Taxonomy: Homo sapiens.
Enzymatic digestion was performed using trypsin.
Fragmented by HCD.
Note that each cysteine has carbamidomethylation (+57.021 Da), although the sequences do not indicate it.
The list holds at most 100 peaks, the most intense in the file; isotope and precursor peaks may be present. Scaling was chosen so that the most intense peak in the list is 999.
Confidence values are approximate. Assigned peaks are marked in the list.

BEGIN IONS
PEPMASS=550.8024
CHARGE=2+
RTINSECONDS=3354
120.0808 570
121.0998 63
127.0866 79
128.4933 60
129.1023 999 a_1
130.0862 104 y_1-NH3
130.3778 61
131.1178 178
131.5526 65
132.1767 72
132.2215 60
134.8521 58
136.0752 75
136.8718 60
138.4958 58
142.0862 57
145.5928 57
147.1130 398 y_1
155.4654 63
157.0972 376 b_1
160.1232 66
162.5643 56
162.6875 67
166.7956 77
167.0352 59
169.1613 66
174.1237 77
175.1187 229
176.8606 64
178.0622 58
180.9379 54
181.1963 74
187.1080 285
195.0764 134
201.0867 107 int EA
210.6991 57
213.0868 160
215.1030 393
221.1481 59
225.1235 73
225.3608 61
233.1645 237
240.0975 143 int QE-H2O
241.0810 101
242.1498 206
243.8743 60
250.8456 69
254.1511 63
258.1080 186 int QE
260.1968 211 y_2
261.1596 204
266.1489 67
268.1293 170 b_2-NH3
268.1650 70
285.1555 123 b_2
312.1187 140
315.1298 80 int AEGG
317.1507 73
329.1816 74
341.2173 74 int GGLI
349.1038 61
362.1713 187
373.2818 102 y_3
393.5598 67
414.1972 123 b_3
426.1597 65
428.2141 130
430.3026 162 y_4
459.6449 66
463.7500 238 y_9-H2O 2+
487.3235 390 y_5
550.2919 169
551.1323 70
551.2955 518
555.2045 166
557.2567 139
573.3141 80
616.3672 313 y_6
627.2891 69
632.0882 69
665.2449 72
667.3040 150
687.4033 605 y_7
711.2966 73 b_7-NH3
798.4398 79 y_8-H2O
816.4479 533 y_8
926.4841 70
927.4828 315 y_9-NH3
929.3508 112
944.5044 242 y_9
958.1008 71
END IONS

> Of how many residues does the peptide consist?
10 amino acid residues.

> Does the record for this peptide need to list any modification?
Yes (carbamylation on the N-terminus).

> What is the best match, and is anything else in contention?
[+43.0058]-IQEAEGGLIK
Estimated probability: 99%

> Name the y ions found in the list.
y1, y2, y3, y4, y5, y6, y7, y8 and y9.